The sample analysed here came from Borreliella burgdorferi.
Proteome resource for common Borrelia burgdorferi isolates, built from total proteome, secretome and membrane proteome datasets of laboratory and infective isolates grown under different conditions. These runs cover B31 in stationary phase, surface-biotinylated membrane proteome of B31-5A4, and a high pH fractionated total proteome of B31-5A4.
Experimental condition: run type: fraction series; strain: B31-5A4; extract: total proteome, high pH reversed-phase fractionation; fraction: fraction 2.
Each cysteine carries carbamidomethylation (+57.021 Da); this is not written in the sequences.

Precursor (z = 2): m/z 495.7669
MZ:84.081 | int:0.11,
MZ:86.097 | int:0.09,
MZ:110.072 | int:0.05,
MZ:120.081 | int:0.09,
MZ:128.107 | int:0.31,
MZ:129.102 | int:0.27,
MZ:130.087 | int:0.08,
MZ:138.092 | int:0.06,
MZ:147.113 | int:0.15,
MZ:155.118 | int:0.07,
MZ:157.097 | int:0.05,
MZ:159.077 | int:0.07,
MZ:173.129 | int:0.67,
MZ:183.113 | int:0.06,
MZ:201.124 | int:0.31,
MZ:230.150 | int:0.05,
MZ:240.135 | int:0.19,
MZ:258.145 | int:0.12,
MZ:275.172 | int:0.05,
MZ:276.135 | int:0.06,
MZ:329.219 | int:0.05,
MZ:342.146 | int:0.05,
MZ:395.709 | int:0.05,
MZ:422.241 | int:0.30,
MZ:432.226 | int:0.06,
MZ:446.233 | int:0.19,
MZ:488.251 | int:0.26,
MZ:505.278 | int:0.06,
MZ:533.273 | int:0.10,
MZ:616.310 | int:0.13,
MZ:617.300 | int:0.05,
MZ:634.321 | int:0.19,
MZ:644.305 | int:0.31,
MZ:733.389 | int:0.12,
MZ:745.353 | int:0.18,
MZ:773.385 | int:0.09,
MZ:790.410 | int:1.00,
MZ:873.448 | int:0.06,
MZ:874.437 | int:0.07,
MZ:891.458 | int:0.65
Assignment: no peptide assigned
Precursor neutral mass: 989.519 Da